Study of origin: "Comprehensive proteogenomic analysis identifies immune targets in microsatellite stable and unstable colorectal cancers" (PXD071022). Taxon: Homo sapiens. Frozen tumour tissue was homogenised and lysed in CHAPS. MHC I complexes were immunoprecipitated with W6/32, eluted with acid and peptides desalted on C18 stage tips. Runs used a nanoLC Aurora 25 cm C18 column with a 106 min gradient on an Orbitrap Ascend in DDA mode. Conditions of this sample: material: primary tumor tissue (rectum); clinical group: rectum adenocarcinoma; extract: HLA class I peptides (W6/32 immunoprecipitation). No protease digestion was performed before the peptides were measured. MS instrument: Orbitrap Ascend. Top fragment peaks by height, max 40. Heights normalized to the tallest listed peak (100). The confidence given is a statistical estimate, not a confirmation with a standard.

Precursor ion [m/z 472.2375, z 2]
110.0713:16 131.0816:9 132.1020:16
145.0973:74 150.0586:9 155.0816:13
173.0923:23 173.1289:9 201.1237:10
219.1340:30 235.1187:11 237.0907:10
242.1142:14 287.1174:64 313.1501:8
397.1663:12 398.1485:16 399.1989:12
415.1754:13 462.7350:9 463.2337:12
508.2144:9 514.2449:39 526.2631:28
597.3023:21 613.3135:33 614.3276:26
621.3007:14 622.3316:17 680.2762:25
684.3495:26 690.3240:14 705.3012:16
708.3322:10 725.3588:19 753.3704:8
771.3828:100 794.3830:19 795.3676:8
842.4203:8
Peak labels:
y1+ +M 150.0586
y2+ +H 287.1174
y3+ +Q 415.1754
y4+ +V 514.2449
y5+ +V 613.3135
y6+ +A 684.3495
y7+ +S 771.3828
y8+ +A 842.4203
b2+ +TA 173.0923
y3-H2O+ 397.1663
y3-NH3+ 398.1485
y7-H2O+ 753.3704
b2-H2O+ 155.0816
b3-H2O+ 242.1142
b4-H2O+ 313.1501
a2+ 145.0973
prec-H2O++ 463.2337
immonium H 110.0713
Proposed sequence: TASAVVQHM (0.99)
Mods: none
Bond coverage: 8 of 8
Protein match: Splicing factor 3B subunit 1 (SF3B1, O75533)
Observed mass: 942.460 Da